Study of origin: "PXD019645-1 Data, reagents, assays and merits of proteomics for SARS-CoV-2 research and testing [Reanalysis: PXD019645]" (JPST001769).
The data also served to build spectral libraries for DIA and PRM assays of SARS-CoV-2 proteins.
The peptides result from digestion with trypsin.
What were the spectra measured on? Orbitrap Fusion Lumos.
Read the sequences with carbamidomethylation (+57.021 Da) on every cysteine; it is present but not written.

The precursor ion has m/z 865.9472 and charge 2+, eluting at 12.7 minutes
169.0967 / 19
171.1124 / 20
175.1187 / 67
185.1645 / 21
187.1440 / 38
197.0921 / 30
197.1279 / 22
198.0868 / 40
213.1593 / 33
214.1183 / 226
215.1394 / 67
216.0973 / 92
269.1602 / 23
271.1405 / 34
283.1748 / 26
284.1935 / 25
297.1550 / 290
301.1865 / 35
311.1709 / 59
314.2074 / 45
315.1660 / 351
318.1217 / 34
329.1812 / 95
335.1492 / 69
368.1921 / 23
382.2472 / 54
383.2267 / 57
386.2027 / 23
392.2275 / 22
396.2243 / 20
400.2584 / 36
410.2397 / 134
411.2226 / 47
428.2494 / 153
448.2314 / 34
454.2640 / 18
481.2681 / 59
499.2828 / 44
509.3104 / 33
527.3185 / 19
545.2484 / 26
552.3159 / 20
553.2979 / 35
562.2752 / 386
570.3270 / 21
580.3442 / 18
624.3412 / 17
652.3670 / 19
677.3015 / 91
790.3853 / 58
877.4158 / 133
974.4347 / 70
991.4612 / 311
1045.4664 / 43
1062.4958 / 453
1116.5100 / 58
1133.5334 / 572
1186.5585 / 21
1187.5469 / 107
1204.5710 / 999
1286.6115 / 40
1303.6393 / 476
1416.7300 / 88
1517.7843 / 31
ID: VNTLVAAANSLDNLCR, 99%
PTMs: only the fixed ones
Calculated monoisotopic mass: 1729.8781 Da
Precursor error: +1.0 ppm
Backbone bonds with an ion: 14 of 15
Precursor neutral mass: 1729.880 Da
Order not shown by the fragments: V1-N2
Labelled peaks: 171.1124: int(VA), 175.1187: y1, 185.1645: int(LV-CO), 187.1440: int(TL-CO), 197.0921: b2-NH3, 197.1279: int(TL-H2O), 198.0868: int(NT-H2O), 213.1593: int(LV), 214.1183: b2, 215.1394: int(TL), 216.0973: int(NT), 284.1935: int(LVA), 297.1550: b3-H2O, 311.1709: int(NTL-H2O), 314.2074: int(TLV), 315.1660: b3, 318.1217: y2-NH3, 329.1812: int(NTL), 335.1492: y2, 386.2027: int(ANSL), 410.2397: b4-H2O, 411.2226: b4-NH3, 428.2494: b4, 448.2314: y3, 509.3104: b5-H2O, 527.3185: b5, 545.2484: y4-NH3, 562.2752: y4, 580.3442: b6-H2O, 652.3670: b7-NH3, 677.3015: y5, 790.3853: y6, 877.4158: y7, 974.4347: y8-NH3, 991.4612: y8, 1045.4664: y9-NH3, 1062.4958: y9, 1116.5100: y10-NH3, 1133.5334: y10, 1186.5585: y11-H2O, 1187.5469: y11-NH3, 1204.5710: y11, 1286.6115: y12-NH3, 1303.6393: y12, 1416.7300: y13